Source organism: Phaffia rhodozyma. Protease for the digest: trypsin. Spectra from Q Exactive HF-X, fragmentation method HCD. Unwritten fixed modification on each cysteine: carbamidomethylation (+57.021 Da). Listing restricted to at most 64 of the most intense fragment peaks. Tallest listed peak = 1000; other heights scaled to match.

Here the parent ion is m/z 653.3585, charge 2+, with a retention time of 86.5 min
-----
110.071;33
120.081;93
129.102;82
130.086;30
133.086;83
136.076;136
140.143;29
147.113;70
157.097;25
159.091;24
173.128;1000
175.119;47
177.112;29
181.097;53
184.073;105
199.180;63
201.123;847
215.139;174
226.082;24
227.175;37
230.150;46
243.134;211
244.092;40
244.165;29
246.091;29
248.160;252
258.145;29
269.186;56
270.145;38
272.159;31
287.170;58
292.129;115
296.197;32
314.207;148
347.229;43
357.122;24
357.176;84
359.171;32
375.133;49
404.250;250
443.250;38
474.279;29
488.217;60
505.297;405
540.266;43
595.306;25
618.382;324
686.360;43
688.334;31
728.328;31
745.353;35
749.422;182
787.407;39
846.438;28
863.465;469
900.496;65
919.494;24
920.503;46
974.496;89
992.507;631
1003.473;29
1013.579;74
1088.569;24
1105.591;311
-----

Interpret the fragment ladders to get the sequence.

Given a precursor m/z of 653.3585 and a charge of 2+, the neutral mass equals 1304.702 Da.

The y ions, taken from the C-terminus, build up from water plus a proton (19.018):
y1 147.113: +128.095 = K
y2 248.160: +101.047 = T
y3 347.229: +99.069 = V
y4 404.250: +57.021 = G
y5 505.297: +101.047 = T
y6 618.382: +113.085 = L/I
y7 749.422: +131.040 = M
y8 863.465: +114.043 = N
y9 992.507: +129.042 = E
y10 1105.591: +113.084 = L/I
From the final y ion to the full peptide (MH+): 200.12 = a gap that may be L/I + S, or T + V (this step gives no order)

b ladder (N-terminus first), start = proton (1.007):
b2 201.123: +200.116 = a gap that may be L/I + S, or T + V (this step gives no order)
b3 314.207: +113.084 = L/I
b4 443.250: +129.043 = E
b6 688.334: +245.084 = a gap that may be M + N (this step gives no order)

So far the sequence reads <gap 200.116>LENMLTGVTK, with masses in place of the unread parts. Mass does not tell L from I, so L stands for either.

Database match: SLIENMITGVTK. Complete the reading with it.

200.116 = SL (calculated 200.116)
Whole peptide: calculated 1304.701 Da, measured 1304.702.

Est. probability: 99%
Peaks accounted for: 147.113 is y1 | 248.160 is y2 | 347.229 is y3 | 404.250 is y4 | 505.297 is y5 | 618.382 is y6 | 749.422 is y7 | 863.465 is y8 | 992.507 is y9 | 1105.591 is y10 | 201.123 is b2 | 314.207 is b3 | 443.250 is b4 | 688.334 is b6 | 129.102 is y1-H2O | 130.086 is y1-NH3 | 230.150 is y2-H2O | 846.438 is y8-NH3 | 974.496 is y9-H2O | 1088.569 is y10-NH3 | 296.197 is b3-H2O | 540.266 is b5-NH3 | 173.128 is a2 | 157.097 is int. GV | 199.180 is int. LI-CO | 215.139 is int. IT | 226.082 is int. EN-H2O | 227.175 is int. LI | 243.134 is int. IE | 244.092 is int. EN | 246.091 is int. NM | 258.145 is int. TGV | 272.159 is int. ITG | 357.122 is int. ENM-H2O | 357.176 is int. IEN | 375.133 is int. ENM | 488.217 is int. IENM